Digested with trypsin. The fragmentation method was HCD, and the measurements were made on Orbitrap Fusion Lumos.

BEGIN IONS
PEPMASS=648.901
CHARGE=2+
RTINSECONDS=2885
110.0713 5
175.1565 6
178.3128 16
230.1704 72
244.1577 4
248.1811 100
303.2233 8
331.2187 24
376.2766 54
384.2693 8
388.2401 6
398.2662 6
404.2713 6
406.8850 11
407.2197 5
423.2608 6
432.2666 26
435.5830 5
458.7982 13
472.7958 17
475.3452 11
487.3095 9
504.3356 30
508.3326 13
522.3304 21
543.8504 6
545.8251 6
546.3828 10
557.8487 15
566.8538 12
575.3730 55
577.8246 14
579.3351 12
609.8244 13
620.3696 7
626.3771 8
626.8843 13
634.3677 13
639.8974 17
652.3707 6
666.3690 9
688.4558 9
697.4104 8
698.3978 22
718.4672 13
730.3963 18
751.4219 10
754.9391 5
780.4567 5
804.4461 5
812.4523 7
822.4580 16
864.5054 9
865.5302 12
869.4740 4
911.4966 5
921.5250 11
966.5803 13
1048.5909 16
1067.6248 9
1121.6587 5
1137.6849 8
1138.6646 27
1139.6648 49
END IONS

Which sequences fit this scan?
{"[+229.1629]-TTFATAVK[+229.1629]": "99%"}

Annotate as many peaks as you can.
tag ion 230.1704, a1 303.2233, b1 331.2187, y1 376.2766, a2 404.2713, b2 432.2666, y2 475.3452, y3 546.3828, b3 579.3351, precursor-H2O(2+) 639.8974, y5 718.4672, b5 751.4219, b6-H2O 804.4461, b6 822.4580, y6 865.5302, b7 921.5250, y7 966.5803